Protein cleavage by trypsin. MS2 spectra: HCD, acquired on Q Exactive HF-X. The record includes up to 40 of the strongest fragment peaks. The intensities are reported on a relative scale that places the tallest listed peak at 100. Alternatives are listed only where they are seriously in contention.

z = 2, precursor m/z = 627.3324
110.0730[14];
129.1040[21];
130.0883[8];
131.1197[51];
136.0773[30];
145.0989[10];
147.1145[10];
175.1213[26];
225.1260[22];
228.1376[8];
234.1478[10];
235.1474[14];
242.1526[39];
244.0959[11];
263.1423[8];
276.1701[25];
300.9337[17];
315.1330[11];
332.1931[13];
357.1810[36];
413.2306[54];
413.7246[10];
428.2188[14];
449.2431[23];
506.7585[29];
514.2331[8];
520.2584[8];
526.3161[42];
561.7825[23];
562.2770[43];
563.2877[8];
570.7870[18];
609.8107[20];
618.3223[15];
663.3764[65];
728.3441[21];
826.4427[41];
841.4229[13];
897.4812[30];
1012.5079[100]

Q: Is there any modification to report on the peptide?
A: No.

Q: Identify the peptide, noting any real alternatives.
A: LQDAYHIHTR, firm

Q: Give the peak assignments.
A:
m/z 110.0730: immonium H
m/z 136.0773: immonium Y
m/z 175.1213: y1
m/z 225.1260: b2-NH3
m/z 242.1526: b2
m/z 244.0959: QD internal
m/z 276.1701: y2
m/z 315.1330: QDA internal
m/z 332.1931: y5++
m/z 357.1810: b3
m/z 413.2306: y3
m/z 413.7246: y6++
m/z 428.2188: b4
m/z 449.2431: y7++
m/z 506.7585: y8++
m/z 526.3161: y4
m/z 561.7825: y9-H2O++
m/z 562.2770: y9-NH3++
m/z 570.7870: y9++
m/z 618.3223: precursor-H2O++
m/z 663.3764: y5
m/z 728.3441: b6
m/z 826.4427: y6
m/z 841.4229: b7
m/z 897.4812: y7
m/z 1012.5079: y8

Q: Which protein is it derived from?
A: Class I SAM-dependent RNA methyltransferase (KII88_07510, A0AB35G0R3, Leuconostoc gelidum), residues 122 to 131; the same sequence is also encoded elsewhere (other genes: 1).

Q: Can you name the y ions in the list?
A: y1, y2, y3, y4, y5, y6, y7, y8 and y9.